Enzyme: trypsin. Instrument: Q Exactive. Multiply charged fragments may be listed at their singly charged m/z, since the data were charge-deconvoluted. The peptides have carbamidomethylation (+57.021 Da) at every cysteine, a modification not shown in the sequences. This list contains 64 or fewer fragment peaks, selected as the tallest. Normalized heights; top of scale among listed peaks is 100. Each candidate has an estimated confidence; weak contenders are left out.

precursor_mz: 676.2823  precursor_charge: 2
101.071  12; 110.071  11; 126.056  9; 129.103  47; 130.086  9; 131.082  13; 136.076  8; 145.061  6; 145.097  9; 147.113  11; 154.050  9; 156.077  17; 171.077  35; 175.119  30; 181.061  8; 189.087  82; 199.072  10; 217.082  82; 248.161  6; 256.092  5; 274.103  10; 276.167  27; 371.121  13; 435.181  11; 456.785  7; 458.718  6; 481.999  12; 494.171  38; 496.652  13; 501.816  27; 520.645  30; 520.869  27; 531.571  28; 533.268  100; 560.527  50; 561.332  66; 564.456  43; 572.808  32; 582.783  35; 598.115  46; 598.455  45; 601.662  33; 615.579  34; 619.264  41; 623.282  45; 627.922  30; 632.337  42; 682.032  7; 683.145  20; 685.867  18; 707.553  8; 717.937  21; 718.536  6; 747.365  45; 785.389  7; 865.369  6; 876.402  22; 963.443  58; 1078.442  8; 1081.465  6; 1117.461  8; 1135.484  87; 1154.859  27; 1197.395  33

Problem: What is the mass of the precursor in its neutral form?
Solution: Using (m/z − 1.00728) × 2, the mass is 1350.550 Da.

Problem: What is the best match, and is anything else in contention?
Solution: SEGDSEDVGAETR, probability 99%

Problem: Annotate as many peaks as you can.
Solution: 175.119 -> y1 | 189.087 -> a2 | 199.072 -> b2-H2O | 217.082 -> b2 | 256.092 -> b3-H2O | 274.103 -> b3 | 276.167 -> y2 | 371.121 -> b4-H2O | 533.268 -> y5 | 632.337 -> y6 | 747.365 -> y7 | 876.402 -> y8 | 963.443 -> y9 | 1135.484 -> y11

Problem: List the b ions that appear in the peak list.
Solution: b2 and b3.